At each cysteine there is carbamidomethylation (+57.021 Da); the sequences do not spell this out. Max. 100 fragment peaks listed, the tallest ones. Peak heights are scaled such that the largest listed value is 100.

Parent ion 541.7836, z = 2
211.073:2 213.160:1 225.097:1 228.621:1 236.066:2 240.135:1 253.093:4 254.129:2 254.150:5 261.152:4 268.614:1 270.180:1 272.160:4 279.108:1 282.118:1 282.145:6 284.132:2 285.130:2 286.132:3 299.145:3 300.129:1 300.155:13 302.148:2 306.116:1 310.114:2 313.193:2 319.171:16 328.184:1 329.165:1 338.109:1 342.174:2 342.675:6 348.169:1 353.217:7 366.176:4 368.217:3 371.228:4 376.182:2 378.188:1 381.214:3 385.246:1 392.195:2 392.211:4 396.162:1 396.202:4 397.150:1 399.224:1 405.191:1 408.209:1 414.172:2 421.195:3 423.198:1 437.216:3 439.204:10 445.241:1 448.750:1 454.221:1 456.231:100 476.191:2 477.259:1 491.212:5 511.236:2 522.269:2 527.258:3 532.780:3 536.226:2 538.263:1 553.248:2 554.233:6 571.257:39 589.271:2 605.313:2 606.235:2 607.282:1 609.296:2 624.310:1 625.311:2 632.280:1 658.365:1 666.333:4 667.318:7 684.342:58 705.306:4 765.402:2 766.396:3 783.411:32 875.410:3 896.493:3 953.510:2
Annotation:
y3: 319.171
y4: 456.231
y5: 571.257
y5^2: 286.132
y6: 684.342
y6^2: 342.675
y7: 783.411
y7^2: 392.211
y8: 896.493
y8^2: 448.750
y9: 953.510
y9^2: 477.259
b3: 300.155
b4: 399.224
y3-NH3: 302.148
y4-NH3: 439.204
y5-H2O: 553.248
y5-NH3: 554.233
y6-H2O: 666.333
y6-NH3: 667.318
y7-H2O: 765.402
b3-H2O: 282.145
b4-H2O: 381.214
a3: 272.160
a4: 371.228
prec-H2O^2: 532.780
internal LV: 213.160
internal DH-CO: 225.097
internal DH: 253.093
internal GLV: 270.180
internal HGS: 282.118
internal DHG: 310.114
internal VLD: 328.184
internal LDH: 366.176
internal LDHG: 423.198
Possible identities:
1. EGLVLDHGSR (0.50)
2. EGIVLDHGSR (0.50)
Measured neutral mass: 1081.553 Da

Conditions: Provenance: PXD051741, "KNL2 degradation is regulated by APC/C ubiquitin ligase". The sample was taken from Arabidopsis thaliana. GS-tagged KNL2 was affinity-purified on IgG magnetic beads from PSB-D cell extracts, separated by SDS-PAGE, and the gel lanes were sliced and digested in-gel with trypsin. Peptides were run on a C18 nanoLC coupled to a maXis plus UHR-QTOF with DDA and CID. The sample: extract: IgG bead affinity purification, in-gel tryptic digest. Protein digestion was performed with trypsin. MS used: maXis.